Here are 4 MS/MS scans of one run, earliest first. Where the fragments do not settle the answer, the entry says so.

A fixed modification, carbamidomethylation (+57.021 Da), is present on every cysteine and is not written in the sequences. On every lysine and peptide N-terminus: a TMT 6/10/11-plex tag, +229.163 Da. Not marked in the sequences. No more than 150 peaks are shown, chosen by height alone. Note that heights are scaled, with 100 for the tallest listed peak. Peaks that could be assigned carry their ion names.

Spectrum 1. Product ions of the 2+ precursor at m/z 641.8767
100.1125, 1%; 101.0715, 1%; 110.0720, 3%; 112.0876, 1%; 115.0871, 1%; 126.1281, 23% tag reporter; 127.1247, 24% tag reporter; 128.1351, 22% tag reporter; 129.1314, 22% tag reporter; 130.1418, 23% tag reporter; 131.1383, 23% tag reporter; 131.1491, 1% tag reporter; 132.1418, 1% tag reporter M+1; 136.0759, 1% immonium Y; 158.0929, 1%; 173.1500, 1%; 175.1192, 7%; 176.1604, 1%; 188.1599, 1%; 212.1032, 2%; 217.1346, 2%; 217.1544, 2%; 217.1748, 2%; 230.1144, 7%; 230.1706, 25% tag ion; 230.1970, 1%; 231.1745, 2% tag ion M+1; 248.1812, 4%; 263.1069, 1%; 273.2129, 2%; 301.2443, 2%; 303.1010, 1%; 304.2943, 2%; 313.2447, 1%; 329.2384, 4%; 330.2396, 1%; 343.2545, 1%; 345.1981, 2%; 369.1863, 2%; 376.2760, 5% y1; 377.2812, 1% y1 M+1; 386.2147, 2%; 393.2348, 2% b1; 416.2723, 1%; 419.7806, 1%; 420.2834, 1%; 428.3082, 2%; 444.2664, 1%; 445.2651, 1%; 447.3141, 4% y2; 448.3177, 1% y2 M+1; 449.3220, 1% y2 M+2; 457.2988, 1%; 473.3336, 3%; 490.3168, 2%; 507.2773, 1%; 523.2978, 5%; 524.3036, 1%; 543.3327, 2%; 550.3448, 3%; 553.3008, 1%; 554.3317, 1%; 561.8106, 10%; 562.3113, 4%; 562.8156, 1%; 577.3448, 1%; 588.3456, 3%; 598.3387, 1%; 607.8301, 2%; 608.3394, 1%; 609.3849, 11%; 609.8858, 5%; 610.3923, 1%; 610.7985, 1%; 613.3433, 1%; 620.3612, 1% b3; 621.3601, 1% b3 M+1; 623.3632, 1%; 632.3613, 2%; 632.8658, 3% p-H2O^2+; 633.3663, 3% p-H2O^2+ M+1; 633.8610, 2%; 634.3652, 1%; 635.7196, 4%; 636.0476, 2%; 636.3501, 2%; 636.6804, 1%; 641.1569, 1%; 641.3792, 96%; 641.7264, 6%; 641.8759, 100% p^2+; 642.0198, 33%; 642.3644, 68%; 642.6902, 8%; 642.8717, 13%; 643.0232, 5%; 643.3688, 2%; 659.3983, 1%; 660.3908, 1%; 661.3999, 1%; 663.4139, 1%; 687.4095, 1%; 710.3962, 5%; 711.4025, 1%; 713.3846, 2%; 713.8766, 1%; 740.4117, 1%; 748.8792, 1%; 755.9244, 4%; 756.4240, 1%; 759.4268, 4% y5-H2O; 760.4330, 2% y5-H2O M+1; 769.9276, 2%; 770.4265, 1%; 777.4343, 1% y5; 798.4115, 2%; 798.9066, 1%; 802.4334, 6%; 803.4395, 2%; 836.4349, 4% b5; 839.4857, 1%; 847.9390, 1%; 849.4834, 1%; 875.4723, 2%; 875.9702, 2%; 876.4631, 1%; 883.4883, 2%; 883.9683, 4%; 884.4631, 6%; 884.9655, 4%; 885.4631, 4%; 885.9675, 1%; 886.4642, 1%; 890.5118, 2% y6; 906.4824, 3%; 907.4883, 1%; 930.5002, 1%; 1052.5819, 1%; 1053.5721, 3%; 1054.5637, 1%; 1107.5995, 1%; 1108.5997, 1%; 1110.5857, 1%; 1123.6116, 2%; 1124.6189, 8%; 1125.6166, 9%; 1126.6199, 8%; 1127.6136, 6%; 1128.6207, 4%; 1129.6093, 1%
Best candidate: YINTDAK (90%)
Theoretical neutral mass: 1281.7334 Da
Bonds covered: 5 of 6
Observed mass: 1281.739 Da

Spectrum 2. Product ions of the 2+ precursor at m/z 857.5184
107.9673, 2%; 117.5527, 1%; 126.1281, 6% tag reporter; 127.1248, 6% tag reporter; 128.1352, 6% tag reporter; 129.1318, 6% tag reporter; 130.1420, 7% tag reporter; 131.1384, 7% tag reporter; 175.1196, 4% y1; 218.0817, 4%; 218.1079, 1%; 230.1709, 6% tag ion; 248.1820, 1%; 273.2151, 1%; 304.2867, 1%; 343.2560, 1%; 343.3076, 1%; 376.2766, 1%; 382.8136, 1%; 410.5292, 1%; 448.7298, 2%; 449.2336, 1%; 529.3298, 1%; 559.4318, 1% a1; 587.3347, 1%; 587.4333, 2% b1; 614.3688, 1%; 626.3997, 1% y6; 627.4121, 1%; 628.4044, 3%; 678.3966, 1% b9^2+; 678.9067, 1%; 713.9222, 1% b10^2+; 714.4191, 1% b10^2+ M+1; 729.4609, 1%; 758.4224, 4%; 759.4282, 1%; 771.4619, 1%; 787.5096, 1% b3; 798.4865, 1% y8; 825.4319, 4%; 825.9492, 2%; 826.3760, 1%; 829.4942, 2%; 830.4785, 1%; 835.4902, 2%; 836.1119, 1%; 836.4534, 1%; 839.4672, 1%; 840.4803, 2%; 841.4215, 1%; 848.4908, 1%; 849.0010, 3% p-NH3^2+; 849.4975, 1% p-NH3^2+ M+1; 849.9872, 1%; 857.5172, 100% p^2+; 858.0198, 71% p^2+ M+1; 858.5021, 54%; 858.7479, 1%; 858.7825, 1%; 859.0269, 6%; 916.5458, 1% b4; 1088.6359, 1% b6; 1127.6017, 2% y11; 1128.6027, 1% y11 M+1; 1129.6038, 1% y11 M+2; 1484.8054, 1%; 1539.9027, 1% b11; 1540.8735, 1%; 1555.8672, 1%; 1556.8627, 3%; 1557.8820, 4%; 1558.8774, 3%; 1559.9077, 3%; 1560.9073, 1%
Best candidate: KAEEATPVAALR (99%)
Theoretical neutral mass: 1713.0191 Da
Bonds covered: 7 of 11
Observed mass: 1713.022 Da

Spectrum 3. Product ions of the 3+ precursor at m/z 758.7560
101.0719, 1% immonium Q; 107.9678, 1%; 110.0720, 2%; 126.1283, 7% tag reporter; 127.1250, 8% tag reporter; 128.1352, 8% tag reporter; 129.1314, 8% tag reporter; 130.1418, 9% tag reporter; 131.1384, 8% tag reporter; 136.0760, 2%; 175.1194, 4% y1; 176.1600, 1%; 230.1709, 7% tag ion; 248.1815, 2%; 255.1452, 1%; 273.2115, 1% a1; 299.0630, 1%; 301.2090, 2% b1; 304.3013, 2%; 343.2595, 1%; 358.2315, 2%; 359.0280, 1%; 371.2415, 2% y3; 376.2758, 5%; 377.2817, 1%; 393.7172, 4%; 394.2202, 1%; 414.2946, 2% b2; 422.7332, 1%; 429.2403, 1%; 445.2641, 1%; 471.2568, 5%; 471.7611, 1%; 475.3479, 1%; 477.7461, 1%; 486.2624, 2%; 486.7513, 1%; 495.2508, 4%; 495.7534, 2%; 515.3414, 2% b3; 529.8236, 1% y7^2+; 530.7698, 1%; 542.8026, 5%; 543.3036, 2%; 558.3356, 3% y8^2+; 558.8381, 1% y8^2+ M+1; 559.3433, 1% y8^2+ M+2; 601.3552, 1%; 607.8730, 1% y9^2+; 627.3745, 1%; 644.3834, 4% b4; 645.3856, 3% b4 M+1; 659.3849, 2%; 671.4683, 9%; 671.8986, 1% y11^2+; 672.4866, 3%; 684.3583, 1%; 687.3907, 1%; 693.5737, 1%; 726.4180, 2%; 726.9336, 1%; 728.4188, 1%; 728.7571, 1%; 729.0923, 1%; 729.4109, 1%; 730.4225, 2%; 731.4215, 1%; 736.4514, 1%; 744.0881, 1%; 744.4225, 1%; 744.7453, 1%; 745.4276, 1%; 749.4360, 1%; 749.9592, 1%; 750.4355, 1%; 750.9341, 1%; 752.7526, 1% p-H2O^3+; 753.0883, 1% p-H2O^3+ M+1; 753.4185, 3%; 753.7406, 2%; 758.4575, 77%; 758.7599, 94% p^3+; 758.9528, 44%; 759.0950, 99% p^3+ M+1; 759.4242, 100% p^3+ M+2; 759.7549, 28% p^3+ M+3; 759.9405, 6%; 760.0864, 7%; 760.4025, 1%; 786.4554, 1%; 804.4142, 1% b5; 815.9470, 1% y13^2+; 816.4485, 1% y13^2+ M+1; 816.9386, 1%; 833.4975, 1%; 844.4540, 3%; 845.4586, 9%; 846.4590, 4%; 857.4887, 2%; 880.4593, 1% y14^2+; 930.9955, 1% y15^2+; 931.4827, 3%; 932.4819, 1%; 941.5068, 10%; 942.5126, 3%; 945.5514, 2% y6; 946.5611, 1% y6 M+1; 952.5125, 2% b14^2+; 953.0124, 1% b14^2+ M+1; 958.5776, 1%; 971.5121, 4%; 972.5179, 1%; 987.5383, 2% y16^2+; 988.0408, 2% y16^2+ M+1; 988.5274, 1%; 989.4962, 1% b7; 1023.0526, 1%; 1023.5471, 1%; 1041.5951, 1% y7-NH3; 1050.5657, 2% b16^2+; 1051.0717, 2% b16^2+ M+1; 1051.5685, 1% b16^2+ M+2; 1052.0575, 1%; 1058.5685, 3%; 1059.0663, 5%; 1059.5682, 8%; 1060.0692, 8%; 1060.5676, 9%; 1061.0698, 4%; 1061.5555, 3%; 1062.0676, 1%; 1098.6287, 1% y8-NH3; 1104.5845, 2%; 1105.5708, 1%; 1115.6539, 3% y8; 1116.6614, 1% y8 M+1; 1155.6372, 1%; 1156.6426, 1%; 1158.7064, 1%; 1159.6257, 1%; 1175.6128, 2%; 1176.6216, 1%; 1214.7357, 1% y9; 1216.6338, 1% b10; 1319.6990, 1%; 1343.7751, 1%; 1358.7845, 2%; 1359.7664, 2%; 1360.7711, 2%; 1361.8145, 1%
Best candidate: ALTECQGAVGLGCKPVR (99%)
Theoretical neutral mass: 2273.2390 Da
Bonds covered: 13 of 16
Observed mass: 2273.246 Da
Apparently also in the isolation window: QSLTADPVVK, charge 2, m/z 758.46; its peaks: 376.2758 y1; 445.2641 b2; 475.3479 y2; 671.4683 y4; 845.4586 b6; 942.5126 b7; 958.5776 y7; 1158.7064 y9

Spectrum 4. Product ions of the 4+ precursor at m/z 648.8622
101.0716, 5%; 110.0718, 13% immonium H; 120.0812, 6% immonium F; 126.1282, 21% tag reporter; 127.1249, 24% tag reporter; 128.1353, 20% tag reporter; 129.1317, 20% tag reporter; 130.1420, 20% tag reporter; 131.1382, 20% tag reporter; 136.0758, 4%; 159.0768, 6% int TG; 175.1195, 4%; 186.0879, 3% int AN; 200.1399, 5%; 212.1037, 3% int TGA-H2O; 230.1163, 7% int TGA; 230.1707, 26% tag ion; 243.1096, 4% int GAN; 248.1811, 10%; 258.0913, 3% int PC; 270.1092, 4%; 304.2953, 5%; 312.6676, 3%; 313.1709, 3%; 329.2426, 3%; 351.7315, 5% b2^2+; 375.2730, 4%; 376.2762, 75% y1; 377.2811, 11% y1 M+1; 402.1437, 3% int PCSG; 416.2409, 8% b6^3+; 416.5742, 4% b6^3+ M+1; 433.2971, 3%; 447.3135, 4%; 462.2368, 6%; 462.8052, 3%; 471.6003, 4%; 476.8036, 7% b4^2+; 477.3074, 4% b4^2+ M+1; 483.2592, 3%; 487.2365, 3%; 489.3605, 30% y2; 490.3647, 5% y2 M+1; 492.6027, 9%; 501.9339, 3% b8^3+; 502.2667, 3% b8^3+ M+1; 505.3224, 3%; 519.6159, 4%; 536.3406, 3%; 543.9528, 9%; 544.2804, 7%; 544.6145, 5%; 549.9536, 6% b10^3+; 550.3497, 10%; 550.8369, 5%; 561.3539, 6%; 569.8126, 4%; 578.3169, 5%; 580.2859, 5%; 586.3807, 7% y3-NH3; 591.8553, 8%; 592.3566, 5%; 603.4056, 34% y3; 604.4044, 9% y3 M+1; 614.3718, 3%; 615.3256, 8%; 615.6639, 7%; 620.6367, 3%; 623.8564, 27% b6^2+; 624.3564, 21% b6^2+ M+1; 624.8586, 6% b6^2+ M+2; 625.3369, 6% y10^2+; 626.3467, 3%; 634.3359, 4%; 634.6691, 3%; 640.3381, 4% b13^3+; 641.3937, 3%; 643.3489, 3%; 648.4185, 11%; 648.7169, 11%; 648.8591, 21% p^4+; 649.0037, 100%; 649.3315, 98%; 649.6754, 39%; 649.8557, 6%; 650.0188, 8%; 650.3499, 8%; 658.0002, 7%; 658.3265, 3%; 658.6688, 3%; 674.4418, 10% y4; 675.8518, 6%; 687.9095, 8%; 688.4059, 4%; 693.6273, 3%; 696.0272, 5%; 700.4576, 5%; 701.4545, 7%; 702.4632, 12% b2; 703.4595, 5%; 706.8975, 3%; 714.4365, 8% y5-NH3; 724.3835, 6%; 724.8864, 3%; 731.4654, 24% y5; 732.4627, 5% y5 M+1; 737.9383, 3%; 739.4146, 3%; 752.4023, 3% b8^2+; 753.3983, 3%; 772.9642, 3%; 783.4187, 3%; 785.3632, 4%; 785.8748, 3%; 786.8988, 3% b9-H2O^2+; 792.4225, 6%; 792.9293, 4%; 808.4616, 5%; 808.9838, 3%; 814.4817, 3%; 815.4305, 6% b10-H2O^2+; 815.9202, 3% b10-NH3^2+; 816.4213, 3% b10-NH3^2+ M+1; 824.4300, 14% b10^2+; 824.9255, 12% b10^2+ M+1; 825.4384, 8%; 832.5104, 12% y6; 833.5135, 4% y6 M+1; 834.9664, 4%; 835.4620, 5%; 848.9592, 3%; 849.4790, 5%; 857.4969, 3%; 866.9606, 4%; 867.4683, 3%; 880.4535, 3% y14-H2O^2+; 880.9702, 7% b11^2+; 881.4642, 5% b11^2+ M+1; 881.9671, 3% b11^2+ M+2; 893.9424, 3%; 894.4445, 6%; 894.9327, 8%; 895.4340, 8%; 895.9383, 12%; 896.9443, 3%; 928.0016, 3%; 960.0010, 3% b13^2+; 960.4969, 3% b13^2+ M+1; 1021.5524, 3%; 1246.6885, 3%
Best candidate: KDIHFM(ox)PCSGLTGANLK (50%); alternatively KDIHFM(ox)PCSGLTGANIK (50%)
Observed mass: 2591.420 Da

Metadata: Organism of origin: Rattus norvegicus. Sample details: material: adenohypophysis; multiplexed conditions: negative control and GnRH (gonadorelin) treated. Protease for the digest: trypsin. These are HCD spectra acquired on Q Exactive HF.